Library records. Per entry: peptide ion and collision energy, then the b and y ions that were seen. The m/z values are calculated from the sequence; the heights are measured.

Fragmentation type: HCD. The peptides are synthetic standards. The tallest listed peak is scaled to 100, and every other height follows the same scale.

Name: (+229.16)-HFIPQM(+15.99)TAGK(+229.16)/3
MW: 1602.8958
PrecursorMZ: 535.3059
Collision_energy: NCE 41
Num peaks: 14
184.12 1 b1++
257.65 4 b2++
314.19 5 b3++
362.72 2 b4++
367.23 82 b1
376.28 12 y1
426.75 2 b5++
433.30 59 y2
504.33 42 y3
514.30 100 b2
605.38 30 y4
627.38 54 b3
752.42 3 y5
852.49 2 b5

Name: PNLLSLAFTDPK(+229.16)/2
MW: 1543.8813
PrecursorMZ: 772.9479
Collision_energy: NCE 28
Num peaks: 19
212.10 19 b2
325.19 39 b3
376.28 4 y1
438.27 21 b4
473.33 100 y2
525.30 10 b5
588.36 14 y3
638.39 8 b6
689.40 25 y4
709.42 11 b7
836.47 35 y5
856.49 4 b8
907.51 30 y6
957.54 2 b9
1020.59 9 y7
1072.57 6 b10
1107.62 16 y8
1220.71 4 y9
1333.79 1 y10

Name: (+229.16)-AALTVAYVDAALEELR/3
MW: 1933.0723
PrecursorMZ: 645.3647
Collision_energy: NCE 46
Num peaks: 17
175.12 37 y1
288.20 35 y2
301.21 18 b1
372.24 37 b2
417.25 12 y3
485.33 44 b3
546.29 14 y4
586.38 100 b4
659.37 15 y5
685.44 62 b5
730.41 14 y6
756.48 67 b6
801.45 26 y7
916.47 21 y8
919.55 6 b7
1015.54 7 y9
1178.61 2 y10

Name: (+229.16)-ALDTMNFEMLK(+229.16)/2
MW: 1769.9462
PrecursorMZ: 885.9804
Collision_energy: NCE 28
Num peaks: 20
301.21 32 b1
376.28 54 y1
414.29 27 b2
489.36 19 y2
529.32 100 b3
620.40 23 y3
630.37 14 b4
749.44 12 y4
761.41 16 b5
875.45 16 b6
896.51 13 y5
1010.55 13 y6
1022.52 8 b7
1141.59 7 y7
1151.56 17 b8
1242.64 34 y8
1282.60 10 b9
1357.67 10 y9
1395.68 8 b10
1470.75 7 y10

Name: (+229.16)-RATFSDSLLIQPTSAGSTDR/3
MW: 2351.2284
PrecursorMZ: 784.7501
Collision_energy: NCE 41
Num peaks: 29
175.12 52 y1
268.13 5 y5++
279.68 2 b3++
290.15 4 y2
386.27 6 b1
391.19 3 y3
396.73 3 b5++
454.25 100 b6++
478.23 5 y4
497.76 93 b7++
535.25 14 y5
554.30 66 b8++
606.28 13 y6
610.85 28 b9++
667.39 2 b10++
693.32 19 y7
792.46 3 b5
794.36 19 y8
891.42 80 y9
907.48 39 b6
909.50 2 b15++
994.52 28 b7
1019.48 10 y10
1089.57 2 b19++
1107.60 23 b8
1132.56 10 y11
1220.68 14 b9
1245.64 2 y12
1333.77 2 b10

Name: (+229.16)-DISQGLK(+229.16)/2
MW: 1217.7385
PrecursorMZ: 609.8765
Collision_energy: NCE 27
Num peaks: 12
345.20 100 b1
376.28 72 y1
458.28 62 b2
489.36 19 y2
545.31 28 b3
546.38 45 y3
673.37 32 b4
674.44 10 y4
730.39 17 b5
761.47 89 y5
843.48 16 b6
874.56 55 y6

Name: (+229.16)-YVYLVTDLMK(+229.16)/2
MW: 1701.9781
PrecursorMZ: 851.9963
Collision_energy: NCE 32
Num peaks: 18
376.28 61 y1
393.23 92 b1
492.30 100 b2
507.32 32 y2
620.40 100 y3
655.37 78 b3
735.43 30 y4
768.45 86 b4
836.47 91 y5
867.52 72 b5
935.54 69 y6
968.57 19 b6
1048.63 46 y7
1083.59 74 b7
1196.68 25 b8
1211.69 78 y8
1310.76 44 y9
1327.72 14 b9

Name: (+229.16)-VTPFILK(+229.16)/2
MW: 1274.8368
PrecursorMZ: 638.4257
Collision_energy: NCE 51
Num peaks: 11
329.24 100 b1
376.28 53 y1
430.29 44 b2
489.36 37 y2
527.34 3 b3
602.44 9 y3
674.41 13 b4
749.51 5 y4
787.49 1 b5
846.57 7 y5
947.61 2 y6

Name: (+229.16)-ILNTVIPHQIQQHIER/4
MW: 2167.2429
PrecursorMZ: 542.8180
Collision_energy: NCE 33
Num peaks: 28
175.12 13 y1
277.66 4 y4++
304.16 9 y2
343.25 11 b1
396.88 17 y9+++
417.25 14 y3
429.23 49 y10+++
456.34 15 b2
462.26 3 y7++
466.92 3 y11+++
526.29 11 y8++
554.30 14 y4
570.38 34 b3
594.82 60 y9++
623.38 3 b9++
643.34 100 y10++
671.43 76 b4
679.92 2 b10++
682.36 10 y5
699.88 13 y11++
743.95 2 b11++
749.42 2 y12++
770.50 50 b5
810.42 12 y6
883.58 12 b6
923.51 13 y7
1051.56 17 y8
1188.62 2 y9

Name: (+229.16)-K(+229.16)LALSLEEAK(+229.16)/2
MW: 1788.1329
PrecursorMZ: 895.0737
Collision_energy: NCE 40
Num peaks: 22
376.28 59 y1
447.31 54 y2
486.34 8 b5++
542.88 4 b6++
576.36 29 y3
587.43 100 b1
607.40 8 b7++
671.92 6 b8++
700.51 49 b2
705.40 20 y4
771.55 61 b3
818.48 16 y5
884.63 39 b4
905.51 28 y6
971.67 36 b5
1018.60 20 y7
1084.75 17 b6
1089.64 22 y8
1202.72 24 y9
1213.79 31 b7
1342.83 27 b8
1413.87 10 b9

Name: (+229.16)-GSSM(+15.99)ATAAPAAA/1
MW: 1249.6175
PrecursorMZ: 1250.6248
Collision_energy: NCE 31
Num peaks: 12
287.19 4 b1
329.18 13 y4
374.22 6 b2
400.22 4 y5
461.26 7 b3
608.29 9 b4
679.33 13 b5
780.38 24 b6
851.41 56 b7
922.45 100 b8
1090.54 7 b10
1161.58 7 b11

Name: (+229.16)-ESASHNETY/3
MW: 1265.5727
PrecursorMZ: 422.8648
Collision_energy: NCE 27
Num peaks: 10
182.08 68 y1
283.13 5 y2
371.19 16 b5++
428.21 57 b6++
446.24 5 b2
492.73 100 b7++
517.28 2 b3
543.26 44 b8++
604.31 9 b4
741.37 21 b5

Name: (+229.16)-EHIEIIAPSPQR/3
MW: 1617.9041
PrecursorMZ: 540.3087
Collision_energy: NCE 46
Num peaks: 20
175.12 13 y1
200.62 1 y3++
248.64 12 b2++
292.66 1 y5++
303.18 1 y2
305.18 9 b3++
359.21 32 b1
369.70 26 b4++
400.23 13 y3
426.24 2 b5++
487.26 8 y4
496.27 100 b2
584.32 26 y5
609.36 15 b3
610.35 4 b9++
655.35 15 y6
738.40 26 b4
768.44 8 y7
851.48 3 b5
881.52 3 y8